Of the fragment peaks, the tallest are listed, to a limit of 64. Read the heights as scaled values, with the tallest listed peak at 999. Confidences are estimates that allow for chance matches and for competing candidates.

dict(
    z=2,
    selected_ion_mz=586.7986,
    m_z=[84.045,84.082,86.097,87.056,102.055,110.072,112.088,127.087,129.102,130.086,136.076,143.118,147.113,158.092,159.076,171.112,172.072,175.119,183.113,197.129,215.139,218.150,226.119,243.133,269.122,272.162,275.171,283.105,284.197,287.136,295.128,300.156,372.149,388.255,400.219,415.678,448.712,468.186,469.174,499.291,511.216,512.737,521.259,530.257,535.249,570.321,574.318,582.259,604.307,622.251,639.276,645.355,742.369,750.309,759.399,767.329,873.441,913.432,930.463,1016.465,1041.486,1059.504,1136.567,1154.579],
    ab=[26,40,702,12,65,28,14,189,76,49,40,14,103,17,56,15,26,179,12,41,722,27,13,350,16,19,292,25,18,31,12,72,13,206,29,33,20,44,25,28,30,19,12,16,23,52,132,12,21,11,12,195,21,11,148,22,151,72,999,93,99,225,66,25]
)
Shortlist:
1) LEGNNAE(cam)LGAK, fairly high
Mods: carbamidomethylation on E7
Calculated mass: 1171.5833 Da
Explained intensity: 80%
Backbone bonds with an ion: 10 of 10
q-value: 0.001
Protein: Succinate--CoA ligase [ADP-forming] subunit beta (sucC, P53593)
Protein positions: 349-359
Taxon: Pseudomonas aeruginosa
Residues whose order the peaks leave open: none
What each peak is:
84.045,Imm-E-H2O
84.082,Imm-K-NH3
86.097,Imm-L/I
87.056,Imm-N
102.055,Imm-E
129.102,y1-H2O
130.086,y1-NH3
143.118,int LG-CO
147.113,y1
171.112,int LG
172.072,int GN
215.139,a2
218.150,y2
243.133,b2
272.162,a3
275.171,y3
300.156,b3
372.149,int NAE(cam)
388.255,y4
511.216,b5-NH3
530.257,y10 2+
574.318,y5
645.355,y6
742.369,y7-NH3
759.399,y7
767.329,b7-H2O
873.441,y8
913.432,y9-NH3
930.463,y9
1041.486,y10-H2O
1059.504,y10

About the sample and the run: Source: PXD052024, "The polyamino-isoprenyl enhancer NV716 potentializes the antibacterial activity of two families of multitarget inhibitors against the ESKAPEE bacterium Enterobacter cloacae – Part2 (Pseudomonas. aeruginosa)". The specimen is from Pseudomonas aeruginosa BWHPSA046. Experimental condition: strain: PAO1; material: total cell lysate; extract: streptavidin enrichment of desthiobiotin-clicked proteins. Protease used: trypsin. The instrument used was Q Exactive Plus. Charge deconvolution was applied to those fragments whose charge was readable.